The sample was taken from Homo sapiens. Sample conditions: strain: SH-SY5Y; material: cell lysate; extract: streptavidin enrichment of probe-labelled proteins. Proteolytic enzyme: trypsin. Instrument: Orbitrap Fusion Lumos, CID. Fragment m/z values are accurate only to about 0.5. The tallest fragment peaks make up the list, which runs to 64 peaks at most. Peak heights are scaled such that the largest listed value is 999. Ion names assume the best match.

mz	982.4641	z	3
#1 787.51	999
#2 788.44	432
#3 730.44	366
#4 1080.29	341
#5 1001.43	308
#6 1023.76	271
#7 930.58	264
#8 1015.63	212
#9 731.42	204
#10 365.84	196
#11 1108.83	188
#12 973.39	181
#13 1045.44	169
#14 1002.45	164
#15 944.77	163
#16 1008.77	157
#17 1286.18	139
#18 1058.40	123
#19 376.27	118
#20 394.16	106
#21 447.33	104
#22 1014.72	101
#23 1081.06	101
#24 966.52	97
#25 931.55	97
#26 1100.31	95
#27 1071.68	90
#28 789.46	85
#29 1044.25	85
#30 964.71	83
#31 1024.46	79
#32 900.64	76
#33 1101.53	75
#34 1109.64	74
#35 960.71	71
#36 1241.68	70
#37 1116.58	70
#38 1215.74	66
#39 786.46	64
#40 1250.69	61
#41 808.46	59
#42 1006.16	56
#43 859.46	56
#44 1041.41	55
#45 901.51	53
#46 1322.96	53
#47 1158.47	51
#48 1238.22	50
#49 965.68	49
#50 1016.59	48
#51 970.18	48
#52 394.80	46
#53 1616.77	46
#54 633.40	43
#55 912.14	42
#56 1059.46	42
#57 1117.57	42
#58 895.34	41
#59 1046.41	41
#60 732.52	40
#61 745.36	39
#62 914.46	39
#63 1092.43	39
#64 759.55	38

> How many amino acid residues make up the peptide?
26 amino acid residues.

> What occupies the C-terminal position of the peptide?
Lysine [K].

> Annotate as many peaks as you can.
376.27: y1; 447.33: y2; 633.40: y3; 730.44: y4; 365.84: y4++; 787.51: y5; 394.16: y5++; 900.64: y6; 1015.63: y7; 1215.74: y9; 944.77: y14++; 1008.77: y16++; 1044.25: y17++; 745.36: b8; 859.46: b9; 1001.43: b11; 1058.40: b12; 808.46: b16++; 1023.76: b20++; 1080.29: b21++; 1108.83: b22++; 1041.41: b12-NH3; 930.58: b18++ or b10; 973.39: y15++ or a11; 731.42: y4 M+1; 788.44: y5 M+1; 901.51: y6 M+1; 1002.45: b11 M+1; 1016.59: y7 M+1; 1059.46: b12 M+1

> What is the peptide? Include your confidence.
MGIGLGSENAAGPC[Carbamidomethyl]NWDEADIGPWAK[TMT6plex] (almost certain, 99%)

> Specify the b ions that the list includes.
b8, b9, b11, b12, b16, b20, b21 and b22.

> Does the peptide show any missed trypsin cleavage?
No, none.